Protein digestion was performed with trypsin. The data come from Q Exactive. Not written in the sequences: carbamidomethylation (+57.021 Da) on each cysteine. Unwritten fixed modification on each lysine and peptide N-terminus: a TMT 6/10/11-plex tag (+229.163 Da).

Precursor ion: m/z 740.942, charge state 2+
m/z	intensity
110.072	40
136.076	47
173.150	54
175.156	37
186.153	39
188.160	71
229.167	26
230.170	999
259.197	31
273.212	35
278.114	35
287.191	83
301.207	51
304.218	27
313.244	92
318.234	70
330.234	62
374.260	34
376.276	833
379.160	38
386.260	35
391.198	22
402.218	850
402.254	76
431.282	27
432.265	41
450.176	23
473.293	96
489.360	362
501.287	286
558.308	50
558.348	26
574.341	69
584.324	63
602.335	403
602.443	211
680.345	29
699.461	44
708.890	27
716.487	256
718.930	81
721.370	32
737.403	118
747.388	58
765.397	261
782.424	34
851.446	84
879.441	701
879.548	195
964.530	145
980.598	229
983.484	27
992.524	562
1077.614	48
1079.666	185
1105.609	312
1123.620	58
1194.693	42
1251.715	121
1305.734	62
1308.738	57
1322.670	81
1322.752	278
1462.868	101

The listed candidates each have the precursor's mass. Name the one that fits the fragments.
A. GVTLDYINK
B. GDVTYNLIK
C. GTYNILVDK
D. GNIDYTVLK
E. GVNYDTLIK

GDVTYNLIK, candidate B.

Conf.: near certain
Annotation: 376.276 [y1], 489.360 [y2], 602.443 [y3], 716.487 [y4], 879.548 [y5], 980.598 [y6], 1079.666 [y7], 1194.693 [y8], 287.191 [b1], 402.218 [b2], 501.287 [b3], 602.335 [b4], 765.397 [b5], 879.441 [b6], 992.524 [b7], 1105.609 [b8], 699.461 [y4-NH3], 584.324 [b4-H2O], 747.388 [b5-H2O], 259.197 [a1], 473.293 [a3], 574.341 [a4], 737.403 [a5], 851.446 [a6], 964.530 [a7], 1077.614 [a8], 278.114 [int. YN], 379.160 [int. TYN], 391.198 [int. YNL], 136.076 [Y immonium], 230.170 [tag ion]